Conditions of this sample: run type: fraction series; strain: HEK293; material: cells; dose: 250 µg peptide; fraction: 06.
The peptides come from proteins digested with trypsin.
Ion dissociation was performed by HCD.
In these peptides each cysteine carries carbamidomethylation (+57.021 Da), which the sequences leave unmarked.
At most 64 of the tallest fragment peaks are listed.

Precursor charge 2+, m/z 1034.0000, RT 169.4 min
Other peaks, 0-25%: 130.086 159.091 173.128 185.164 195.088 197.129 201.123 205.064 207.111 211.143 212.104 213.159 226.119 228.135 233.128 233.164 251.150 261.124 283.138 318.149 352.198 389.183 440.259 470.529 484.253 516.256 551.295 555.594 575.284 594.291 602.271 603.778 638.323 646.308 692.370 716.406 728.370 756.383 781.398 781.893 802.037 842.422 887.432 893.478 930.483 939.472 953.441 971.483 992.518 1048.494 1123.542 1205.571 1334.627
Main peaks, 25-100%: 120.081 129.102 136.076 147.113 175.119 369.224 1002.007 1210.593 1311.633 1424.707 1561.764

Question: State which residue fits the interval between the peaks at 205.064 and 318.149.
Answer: Gap of 113.085 observed, consistent with residue mass 113.084 for leucine or isoleucine (L/I).

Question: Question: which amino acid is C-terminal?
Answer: R = arginine.

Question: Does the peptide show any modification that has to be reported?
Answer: Yes, it carries oxidation on M2.

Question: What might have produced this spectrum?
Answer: GM[Oxidation]LSTHLTSMFEYLAPPR
Confidence in the match: confident, 99%

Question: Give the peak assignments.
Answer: y1 at 175.119, y3 at 369.224, y4 at 440.259, y6 at 716.406, y8 at 992.518, y9 at 1123.542, y10 at 1210.593, y11 at 1311.633, y12 at 1424.707, y13 at 1561.764, y13(2+) at 781.398, b2 at 205.064, b3 at 318.149, b7 at 756.383, y3-17 at 352.198, b7-64 at 692.370, a7 at 728.370, parent-64(2+) at 1002.007, internal-LS-28 at 173.128, internal-LS at 201.123, internal-HL at 251.150, internal-M[Oxidation]L at 261.124, imm F at 120.081, imm Y at 136.076, y13(2+) iso1 at 781.893

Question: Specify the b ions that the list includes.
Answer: b2, b3 and b7.

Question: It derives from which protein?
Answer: Cyclin-dependent kinase 9 (CDK9, P50750), residues 326 to 343.